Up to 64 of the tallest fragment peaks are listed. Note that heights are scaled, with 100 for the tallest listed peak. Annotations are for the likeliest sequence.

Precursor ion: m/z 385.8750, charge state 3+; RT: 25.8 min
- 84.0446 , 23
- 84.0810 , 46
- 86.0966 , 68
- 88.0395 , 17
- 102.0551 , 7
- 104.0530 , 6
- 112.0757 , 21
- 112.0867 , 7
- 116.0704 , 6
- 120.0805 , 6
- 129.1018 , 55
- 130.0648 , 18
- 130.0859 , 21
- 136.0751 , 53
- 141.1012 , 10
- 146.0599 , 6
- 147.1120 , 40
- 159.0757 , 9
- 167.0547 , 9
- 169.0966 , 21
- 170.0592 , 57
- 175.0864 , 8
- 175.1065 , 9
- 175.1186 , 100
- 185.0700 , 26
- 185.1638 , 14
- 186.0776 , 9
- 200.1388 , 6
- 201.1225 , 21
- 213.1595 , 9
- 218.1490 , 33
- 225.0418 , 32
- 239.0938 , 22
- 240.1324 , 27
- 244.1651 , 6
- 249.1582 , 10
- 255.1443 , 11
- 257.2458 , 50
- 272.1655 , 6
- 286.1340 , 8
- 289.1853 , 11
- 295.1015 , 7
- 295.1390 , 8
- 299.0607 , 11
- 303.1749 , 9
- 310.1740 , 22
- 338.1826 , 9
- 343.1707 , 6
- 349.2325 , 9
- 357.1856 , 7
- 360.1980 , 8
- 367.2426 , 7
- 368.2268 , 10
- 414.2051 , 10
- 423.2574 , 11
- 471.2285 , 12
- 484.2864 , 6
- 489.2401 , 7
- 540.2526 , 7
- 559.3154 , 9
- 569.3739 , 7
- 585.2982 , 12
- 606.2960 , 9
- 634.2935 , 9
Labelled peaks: 147.1120 y1 | 310.1740 y2 | 423.2574 y3 | 343.1707 b3 | 471.2285 b4 | 634.2935 b5 | 129.1018 y1-H2O | 130.0859 y1-NH3 | 606.2960 a5 | 414.2051 int REQ | 84.0446 imm. E-H2O | 84.0810 imm. K-NH3 | 86.0966 imm. L/I | 102.0551 imm. E | 112.0867 imm. R-NH3 | 136.0751 imm. Y
Match: GREQYVLYK, 99%
Modifications: none
Chemical formula: C53H82N14O15
Precursor mass error: -4.5 ppm
Share of listed intensity explained: 35%
Protein match: Pup deamidase/depupylase (dop, A0A0K2GGI6)
Location: 137-145
Precursor neutral mass: 1154.603 Da
Residues the ladder does not order: G1-E3

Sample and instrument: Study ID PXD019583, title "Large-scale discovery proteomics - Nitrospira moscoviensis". Sample from Nitrospira moscoviensis. Sample conditions: run type: fraction series; strain: M-1; genome: NZ_CP011801.1; material: cells; medium: NOB mineral salts medium with nitrite; setting: membrane bioreactor, steady state; extract: soluble protein fraction, high pH reversed-phase fractionated; fraction: high pH fraction 3. enzyme=trypsin. Mass spectrometer used: Q Exactive.